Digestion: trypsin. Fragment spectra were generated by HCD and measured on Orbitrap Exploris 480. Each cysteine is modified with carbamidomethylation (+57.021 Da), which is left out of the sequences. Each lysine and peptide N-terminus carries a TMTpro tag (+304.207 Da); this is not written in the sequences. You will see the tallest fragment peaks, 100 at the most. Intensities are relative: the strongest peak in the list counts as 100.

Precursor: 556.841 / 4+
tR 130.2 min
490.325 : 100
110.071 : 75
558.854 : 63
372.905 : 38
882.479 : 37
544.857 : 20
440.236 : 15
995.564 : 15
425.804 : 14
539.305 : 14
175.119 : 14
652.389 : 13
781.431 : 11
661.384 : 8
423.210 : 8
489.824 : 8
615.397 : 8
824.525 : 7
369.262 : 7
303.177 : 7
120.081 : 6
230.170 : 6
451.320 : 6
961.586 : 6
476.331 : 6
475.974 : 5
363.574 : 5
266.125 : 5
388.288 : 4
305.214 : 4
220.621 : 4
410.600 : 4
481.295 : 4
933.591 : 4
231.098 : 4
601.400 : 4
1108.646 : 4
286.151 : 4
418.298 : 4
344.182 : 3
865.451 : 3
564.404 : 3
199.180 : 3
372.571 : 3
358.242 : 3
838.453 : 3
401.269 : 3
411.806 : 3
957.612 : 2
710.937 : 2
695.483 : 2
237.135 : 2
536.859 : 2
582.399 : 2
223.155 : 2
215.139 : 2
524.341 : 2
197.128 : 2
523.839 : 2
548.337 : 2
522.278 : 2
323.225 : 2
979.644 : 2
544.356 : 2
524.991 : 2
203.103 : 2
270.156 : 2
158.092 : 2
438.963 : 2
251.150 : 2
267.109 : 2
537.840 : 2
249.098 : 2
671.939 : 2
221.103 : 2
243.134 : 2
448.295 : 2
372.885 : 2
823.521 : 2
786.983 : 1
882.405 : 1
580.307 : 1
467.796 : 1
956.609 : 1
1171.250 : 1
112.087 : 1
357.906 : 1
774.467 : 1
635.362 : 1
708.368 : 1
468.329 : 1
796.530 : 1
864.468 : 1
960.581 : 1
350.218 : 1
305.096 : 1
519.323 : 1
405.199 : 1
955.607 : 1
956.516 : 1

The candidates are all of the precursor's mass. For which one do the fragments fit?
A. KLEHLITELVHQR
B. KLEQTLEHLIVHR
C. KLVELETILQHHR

Answer: A
b and y ions with a match: 24 for A, 6 for B and 4 for C.

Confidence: 99%
Fragment annotation: imm. H 110.071, imm. R-17 112.087, y(1)-17 158.092, y(1) 175.119, int IT-18 197.128, int TE-28 203.103, int IT 215.139, y(3)^2 220.621, int HL-28 223.155, int TE 231.098, int VH 237.135, int LE 243.134, int EH-18 249.098, int HL 251.150, int HQ 266.125, int EH 267.109, y(4)^2 270.156, y(2)-17 286.151, y(2) 303.177, cleaved tag 305.214, int ITE 344.182, int LVH 350.218, b(1)^2 369.262, b(4)^3 372.905, b(5)^3 410.600, y(3)-17 423.210, b(2)^2 425.804, y(3) 440.236, b(6)^3 448.295, b(3)^2 490.325, y(4)-17 522.278, b(8)^3 524.991, y(4) 539.305, b(4)^2 558.854, b(5)^2 615.397, y(5)-17 635.362, y(5) 652.389, b(6)^2 671.939, y(6) 781.431, b(8)^2 786.983, y(7)-18 864.468, y(7)-17 865.451, y(7) 882.479, b(11)^2 961.586, b(3) 979.644, y(8) 995.564, y(9) 1108.646